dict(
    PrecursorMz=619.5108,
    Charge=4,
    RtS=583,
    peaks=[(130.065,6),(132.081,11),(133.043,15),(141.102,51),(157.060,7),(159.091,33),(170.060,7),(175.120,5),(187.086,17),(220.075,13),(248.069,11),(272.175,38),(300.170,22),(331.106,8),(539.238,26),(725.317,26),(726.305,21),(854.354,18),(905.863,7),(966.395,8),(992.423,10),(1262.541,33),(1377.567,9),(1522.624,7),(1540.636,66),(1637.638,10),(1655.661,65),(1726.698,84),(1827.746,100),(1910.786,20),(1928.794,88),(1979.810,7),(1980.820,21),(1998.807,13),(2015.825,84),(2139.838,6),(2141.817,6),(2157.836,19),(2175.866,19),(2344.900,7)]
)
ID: LWC(+57.02)STTADYDRDHEWGFC(+57.02)R 0.98
Mods: carbamidomethylation on C3 and carbamidomethylation on C18
Chemical formula: C107H147N31O34S2
Matched intensity: 82%
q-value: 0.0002
Measured neutral mass: 2474.014 Da
Residues whose order the peaks leave open: L1-W2, R11-H13, G16-C18
Assignments: 133.043 is imm(C(cam)), 159.091 is imm(W), 175.120 is y1, 220.075 is int C(+57.02)S-CO, 248.069 is int C(+57.02)S, 272.175 is a2, 300.170 is b2, 539.238 is y4, 725.317 is y5, 854.354 is y6, 905.863 is y14-NH3(2+), 1262.541 is y9, 1377.567 is y10, 1522.624 is y11-H2O, 1540.636 is y11, 1637.638 is y12-H2O, 1655.661 is y12, 1726.698 is y13, 1827.746 is y14, 1910.786 is y15-H2O, 1928.794 is y15, 1998.807 is y16-NH3, 2015.825 is y16, 2157.836 is y17-H2O, 2175.866 is y17, 2344.900 is y18-NH3

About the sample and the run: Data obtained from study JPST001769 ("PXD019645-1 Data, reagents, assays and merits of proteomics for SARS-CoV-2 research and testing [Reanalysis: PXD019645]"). Peptides were produced with trypsin as the protease. Tandem mass spectra were obtained on Orbitrap Fusion Lumos.